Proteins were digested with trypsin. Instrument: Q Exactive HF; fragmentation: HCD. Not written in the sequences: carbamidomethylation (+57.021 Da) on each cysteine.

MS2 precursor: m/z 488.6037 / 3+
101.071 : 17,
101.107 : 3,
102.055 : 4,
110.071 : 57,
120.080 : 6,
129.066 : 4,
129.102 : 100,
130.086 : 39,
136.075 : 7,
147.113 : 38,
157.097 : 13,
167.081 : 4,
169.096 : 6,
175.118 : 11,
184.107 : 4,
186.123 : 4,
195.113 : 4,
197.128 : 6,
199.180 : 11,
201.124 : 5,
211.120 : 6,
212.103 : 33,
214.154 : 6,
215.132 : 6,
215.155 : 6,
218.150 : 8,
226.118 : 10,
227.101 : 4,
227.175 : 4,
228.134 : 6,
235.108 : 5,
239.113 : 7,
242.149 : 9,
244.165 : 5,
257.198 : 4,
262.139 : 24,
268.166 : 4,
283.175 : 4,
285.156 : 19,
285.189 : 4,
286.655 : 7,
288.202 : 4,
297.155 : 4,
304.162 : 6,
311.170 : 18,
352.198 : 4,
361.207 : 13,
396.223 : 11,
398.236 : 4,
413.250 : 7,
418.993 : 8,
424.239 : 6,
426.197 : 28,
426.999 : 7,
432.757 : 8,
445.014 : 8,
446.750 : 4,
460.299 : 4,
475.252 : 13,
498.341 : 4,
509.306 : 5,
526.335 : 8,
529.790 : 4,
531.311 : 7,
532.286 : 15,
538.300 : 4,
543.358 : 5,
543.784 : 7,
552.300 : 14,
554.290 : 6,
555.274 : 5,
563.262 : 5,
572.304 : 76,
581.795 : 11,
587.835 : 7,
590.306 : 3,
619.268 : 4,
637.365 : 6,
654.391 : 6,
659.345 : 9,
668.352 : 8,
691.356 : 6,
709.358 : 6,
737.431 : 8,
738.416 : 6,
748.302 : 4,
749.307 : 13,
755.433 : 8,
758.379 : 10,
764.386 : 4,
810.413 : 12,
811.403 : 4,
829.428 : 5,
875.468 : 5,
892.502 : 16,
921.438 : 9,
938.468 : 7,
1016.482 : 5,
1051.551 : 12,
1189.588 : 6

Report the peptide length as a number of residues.
The peptide is 13 residues long.

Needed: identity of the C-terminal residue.
The residue is lysine (K).

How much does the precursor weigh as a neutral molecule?
The calculation (m/z − 1.00728) × 3 returns 1462.789 Da.

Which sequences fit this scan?
KGVQLQTHPNVDK (99%)

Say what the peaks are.
129.102 y1-H2O
572.304 y5
110.071 immonium H
130.086 y1-NH3
147.113 y1
212.103 internal PN
426.197 internal PNVD
262.139 y2
285.156 internal GVQ
311.170 internal PNV
101.071 immonium Q
892.502 b8
552.300 b10²⁺
157.097 internal GV
475.252 y4
361.207 y3
1051.551 y9
810.413 y7
581.795 y10-NH3²⁺
396.223 b4-NH3
242.149 internal QL
659.345 b12²⁺
921.438 y8-NH3
755.433 b7
668.352 y12²⁺
526.335 b5
737.431 b7-H2O
239.113 internal TH
286.655 y5²⁺
938.468 y8
543.784 b10-NH3²⁺
413.250 b4
169.096 b2-NH3
691.356 y6-H2O
228.134 internal VQ
709.358 y6
554.290 y5-H2O
214.154 internal QL-CO
211.120 internal TH-CO
637.365 b6-NH3
654.391 b6
738.416 b7-NH3
555.274 y5-NH3
509.306 b5-NH3
875.468 b8-NH3
186.123 b2
285.189 b3
184.107 internal PN-CO
398.236 internal GVQL
446.750 b8²⁺
257.198 a3
498.341 a5
268.166 b3-NH3
590.306 y10²⁺
101.107 a1

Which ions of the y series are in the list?
y1, y2, y3, y4, y5, y6, y7, y8, y9, y10 and y12.

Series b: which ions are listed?
b2, b3, b4, b5, b6, b7, b8, b10 and b12.